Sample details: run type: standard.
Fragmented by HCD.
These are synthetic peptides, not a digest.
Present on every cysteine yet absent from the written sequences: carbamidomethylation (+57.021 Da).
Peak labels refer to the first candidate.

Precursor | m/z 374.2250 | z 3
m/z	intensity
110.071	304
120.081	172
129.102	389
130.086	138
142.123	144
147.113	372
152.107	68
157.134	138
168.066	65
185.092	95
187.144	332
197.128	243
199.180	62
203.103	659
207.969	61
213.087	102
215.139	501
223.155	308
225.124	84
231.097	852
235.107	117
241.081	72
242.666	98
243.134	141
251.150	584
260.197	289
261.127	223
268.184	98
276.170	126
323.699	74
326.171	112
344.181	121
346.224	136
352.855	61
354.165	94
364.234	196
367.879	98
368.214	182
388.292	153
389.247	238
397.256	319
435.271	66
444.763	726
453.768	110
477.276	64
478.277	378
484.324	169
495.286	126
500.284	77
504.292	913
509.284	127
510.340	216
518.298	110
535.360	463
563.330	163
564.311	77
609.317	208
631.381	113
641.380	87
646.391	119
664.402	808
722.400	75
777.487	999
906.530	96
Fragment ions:
mz,ion
147.113,y1
260.197,y2
388.292,y3
535.360,y4
268.184,y4(2+)
664.402,y5
777.487,y6
389.247,y6(2+)
906.530,y7
453.768,y7(2+)
504.292,y8(2+)
215.139,b2
344.181,b3
129.102,y1-18
130.086,y1-17
646.391,y5-18
323.699,y5-18(2+)
444.763,y7-18(2+)
495.286,y8-18(2+)
197.128,b2-18
326.171,b3-18
187.144,a2
203.103,TE-28 internal
213.087,TE-18 internal
225.124,EI-18 internal
231.097,TE internal
243.134,EI internal
276.170,FK internal
518.298,IEFK internal
120.081,imm F
Candidate: LTEIEFKIK (0.99)
PTMs: none; Elemental formula: C53H89N11O15; Precursor error: -0.7 ppm; Backbone bonds with an ion: 8 of 8
Another precursor seems to contribute: HILNMLHLK, charge 3, m/z 373.55; its peaks: b2 251.150, b3 364.234, y3 397.256, b4 478.277, y4 510.340, b5 609.317, y5 641.380, b6 722.400